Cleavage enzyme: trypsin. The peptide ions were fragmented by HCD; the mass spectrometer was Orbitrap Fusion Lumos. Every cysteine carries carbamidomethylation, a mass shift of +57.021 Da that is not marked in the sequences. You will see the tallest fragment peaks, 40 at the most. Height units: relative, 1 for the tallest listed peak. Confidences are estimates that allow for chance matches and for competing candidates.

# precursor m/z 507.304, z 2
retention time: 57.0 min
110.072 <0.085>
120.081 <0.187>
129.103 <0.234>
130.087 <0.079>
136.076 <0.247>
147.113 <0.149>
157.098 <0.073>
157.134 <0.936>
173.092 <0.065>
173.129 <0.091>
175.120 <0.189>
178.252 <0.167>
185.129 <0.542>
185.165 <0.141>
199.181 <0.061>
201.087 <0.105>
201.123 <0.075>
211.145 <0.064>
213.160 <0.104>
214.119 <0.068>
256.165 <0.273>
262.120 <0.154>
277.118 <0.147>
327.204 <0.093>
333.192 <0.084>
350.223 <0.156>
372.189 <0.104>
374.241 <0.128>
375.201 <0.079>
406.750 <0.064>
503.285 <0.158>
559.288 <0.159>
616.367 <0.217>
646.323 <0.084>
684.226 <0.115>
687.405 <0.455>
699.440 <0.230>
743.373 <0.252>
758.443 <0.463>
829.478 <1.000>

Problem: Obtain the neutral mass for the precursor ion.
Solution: From (m/z − 1.00728) × 2 we get 1012.593 Da.

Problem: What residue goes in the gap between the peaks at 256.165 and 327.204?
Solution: The peaks are 71.039 apart, matching alanine (A) with residue mass 71.037.

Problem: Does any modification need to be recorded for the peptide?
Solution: No, nothing to report.

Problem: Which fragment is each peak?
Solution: 829.478 [y8], 157.134 [a2], 185.129 [b2], 758.443 [y7], 687.405 [y6], 256.165 [b3], 129.103 [y1-H2O], 616.367 [y5], 503.285 [y4], 147.113 [y1], 374.241 [y3], 327.204 [b4], 130.087 [y1-NH3], 214.119 [int. AAA]

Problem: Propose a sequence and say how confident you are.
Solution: ALAAALENLK
Probability correct: 99%